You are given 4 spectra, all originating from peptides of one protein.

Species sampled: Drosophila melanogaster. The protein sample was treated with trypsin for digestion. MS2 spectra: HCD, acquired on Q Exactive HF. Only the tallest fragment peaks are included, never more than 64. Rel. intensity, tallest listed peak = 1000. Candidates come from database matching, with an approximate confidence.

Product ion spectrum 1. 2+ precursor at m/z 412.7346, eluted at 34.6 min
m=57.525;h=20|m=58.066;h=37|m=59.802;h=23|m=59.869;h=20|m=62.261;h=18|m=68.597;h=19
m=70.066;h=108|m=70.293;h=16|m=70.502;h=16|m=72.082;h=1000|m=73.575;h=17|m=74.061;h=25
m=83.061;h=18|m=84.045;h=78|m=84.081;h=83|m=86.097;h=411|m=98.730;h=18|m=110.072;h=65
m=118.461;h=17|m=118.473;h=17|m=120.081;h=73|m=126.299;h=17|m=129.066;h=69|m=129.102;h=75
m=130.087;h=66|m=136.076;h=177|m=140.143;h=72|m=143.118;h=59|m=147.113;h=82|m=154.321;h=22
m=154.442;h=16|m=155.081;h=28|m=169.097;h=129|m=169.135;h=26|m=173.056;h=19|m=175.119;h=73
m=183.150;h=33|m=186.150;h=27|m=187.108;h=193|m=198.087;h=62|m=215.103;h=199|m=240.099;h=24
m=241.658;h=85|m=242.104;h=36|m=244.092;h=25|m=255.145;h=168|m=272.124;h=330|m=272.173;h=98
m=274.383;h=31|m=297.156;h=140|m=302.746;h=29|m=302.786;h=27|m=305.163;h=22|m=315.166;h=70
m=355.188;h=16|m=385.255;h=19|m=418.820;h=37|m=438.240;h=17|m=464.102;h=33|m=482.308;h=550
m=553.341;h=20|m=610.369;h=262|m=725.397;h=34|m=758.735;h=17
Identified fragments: {"72.082": "imm(V)", "482.308": "y4", "86.097": "imm(L/I)", "272.124": "b3", "610.369": "y6", "215.103": "b2", "187.108": "a2", "255.145": "y2-17", "169.097": "int(AP)", "70.066": "imm(P)", "272.173": "y2", "241.658": "y4^2", "175.119": "y1", "129.066": "int(GA)", "725.397": "y7", "244.092": "int(DGA)", "553.341": "y5", "385.255": "y3", "173.056": "int(DG)"}
Assignment: VDGAPLPR [high, 99%]

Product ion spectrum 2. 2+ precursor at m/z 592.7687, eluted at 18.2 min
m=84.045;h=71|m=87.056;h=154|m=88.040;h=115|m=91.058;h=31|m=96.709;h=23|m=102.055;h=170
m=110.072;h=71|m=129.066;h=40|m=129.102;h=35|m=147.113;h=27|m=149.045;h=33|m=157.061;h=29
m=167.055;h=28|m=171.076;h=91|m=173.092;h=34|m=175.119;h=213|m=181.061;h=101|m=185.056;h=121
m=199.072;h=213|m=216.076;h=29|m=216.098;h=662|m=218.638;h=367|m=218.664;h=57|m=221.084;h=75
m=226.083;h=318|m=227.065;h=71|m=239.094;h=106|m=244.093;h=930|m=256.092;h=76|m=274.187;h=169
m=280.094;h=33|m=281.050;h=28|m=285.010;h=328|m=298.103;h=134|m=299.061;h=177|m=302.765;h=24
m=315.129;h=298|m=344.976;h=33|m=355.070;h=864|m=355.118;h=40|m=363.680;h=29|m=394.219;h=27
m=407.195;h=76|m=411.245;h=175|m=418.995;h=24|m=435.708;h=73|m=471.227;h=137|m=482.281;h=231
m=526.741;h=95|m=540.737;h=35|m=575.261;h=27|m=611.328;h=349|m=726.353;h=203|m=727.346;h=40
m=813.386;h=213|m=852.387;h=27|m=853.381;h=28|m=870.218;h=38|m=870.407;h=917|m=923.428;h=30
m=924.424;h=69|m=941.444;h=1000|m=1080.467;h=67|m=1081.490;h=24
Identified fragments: {"941.444": "y9", "244.093": "b2", "870.407": "y8", "216.098": "a2", "611.328": "y5", "226.083": "b2-18", "315.129": "b3", "482.281": "y4", "813.386": "y7", "175.119": "y1", "726.353": "y6", "411.245": "y3", "102.055": "imm(E)", "274.187": "y2", "87.056": "a1", "471.227": "y9^2", "298.103": "b3-17", "88.040": "imm(D)", "526.741": "y10-18^2", "407.195": "y7^2", "435.708": "y8^2", "110.072": "imm(H)", "227.065": "b2-17", "84.045": "imm(E-18)", "924.424": "y9-17", "129.066": "int(AG)", "923.428": "y9-18", "363.680": "y6^2", "853.381": "y8-17", "852.387": "y8-18", "394.219": "y3-17"}
Assignment: NEAGSDEAHVR [high, 99%]

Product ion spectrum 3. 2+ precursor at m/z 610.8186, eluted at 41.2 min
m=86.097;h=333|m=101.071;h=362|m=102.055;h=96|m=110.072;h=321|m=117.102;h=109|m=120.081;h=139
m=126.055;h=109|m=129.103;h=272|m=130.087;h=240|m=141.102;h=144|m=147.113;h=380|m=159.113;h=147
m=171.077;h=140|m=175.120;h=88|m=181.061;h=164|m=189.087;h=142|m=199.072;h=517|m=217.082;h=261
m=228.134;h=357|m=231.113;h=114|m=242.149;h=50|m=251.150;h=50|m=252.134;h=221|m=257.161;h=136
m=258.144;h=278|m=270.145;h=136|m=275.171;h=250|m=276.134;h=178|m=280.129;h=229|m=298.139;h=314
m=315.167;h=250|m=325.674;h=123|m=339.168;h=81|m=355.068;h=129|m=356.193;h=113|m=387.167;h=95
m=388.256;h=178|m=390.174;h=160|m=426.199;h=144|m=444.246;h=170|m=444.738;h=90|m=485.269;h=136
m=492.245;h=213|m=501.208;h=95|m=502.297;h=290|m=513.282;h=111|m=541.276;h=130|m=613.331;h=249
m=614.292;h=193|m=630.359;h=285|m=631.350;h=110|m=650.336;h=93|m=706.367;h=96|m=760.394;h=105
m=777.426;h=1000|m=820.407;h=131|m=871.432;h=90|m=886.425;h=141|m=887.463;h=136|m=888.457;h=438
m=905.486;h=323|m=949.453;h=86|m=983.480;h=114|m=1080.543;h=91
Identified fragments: {"777.426": "y6", "199.072": "b2-18", "888.457": "y7-17", "147.113": "y1", "101.071": "imm(Q)", "228.134": "int(VQ)", "86.097": "imm(L/I)", "905.486": "y7", "298.139": "b3-18", "502.297": "y4", "630.359": "y5", "258.144": "y2-17", "129.103": "y1-18", "217.082": "b2", "275.171": "y2", "315.167": "int(SVQ)", "613.331": "y5-17", "130.087": "y1-17", "388.256": "y3", "276.134": "int(QF)", "390.174": "int(FQN)", "426.199": "b4-18", "189.087": "a2", "120.081": "imm(F)", "485.269": "y4-17", "257.161": "y2-18", "356.193": "int(QNL)", "760.394": "y6-17", "102.055": "a1", "242.149": "int(LQ)"}
Assignment: ESVQFQNLQK [high, 99%]

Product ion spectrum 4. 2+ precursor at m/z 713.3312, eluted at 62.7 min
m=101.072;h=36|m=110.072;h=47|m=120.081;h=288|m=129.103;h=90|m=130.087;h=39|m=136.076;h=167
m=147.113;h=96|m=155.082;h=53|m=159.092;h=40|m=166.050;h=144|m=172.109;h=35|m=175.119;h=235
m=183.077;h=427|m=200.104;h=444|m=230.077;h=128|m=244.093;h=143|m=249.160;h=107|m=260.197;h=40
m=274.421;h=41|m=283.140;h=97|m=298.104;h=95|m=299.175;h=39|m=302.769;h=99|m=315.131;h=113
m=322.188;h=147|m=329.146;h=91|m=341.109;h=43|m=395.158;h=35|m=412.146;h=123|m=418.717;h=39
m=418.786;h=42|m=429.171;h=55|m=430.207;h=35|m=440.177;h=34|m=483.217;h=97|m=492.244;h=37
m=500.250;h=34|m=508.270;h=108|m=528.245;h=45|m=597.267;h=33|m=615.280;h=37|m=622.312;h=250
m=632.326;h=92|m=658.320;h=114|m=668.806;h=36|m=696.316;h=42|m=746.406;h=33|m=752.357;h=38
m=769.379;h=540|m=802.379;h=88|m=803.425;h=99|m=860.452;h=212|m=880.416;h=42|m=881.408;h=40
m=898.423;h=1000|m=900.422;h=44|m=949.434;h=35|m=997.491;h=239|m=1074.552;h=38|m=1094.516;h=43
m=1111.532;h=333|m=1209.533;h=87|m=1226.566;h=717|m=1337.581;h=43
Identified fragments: {"898.423": "y6", "1226.566": "y9", "769.379": "y5", "200.104": "b2", "183.077": "b2-17", "1111.532": "y8", "120.081": "imm(F)", "622.312": "y4", "997.491": "y7", "175.119": "y1", "322.188": "y2", "244.093": "int(QD)", "230.077": "int(DN)", "412.146": "b4-17", "315.131": "b3", "508.270": "y3", "298.104": "b3-17", "329.146": "int(DNV)", "1209.533": "y9-17", "429.171": "b4", "528.245": "b5", "1094.516": "y8-17", "880.416": "y6-18", "159.092": "imm(W)", "752.357": "y5-17", "101.072": "imm(Q)", "668.806": "y10-18^2", "172.109": "a2", "500.250": "a5"}
Assignment: AQDNVEFNWFR [high, 99%]
Probably mixed in: LYGGEPANFLDVGGGATAEAVK [z=3] - y1 147.113, y8 746.406, b8 802.379, y9 803.425, y10 860.452, y12 1074.552

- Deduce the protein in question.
  Terribly reduced optic lobes, isoform BD (trol, A0ACD4DAU3).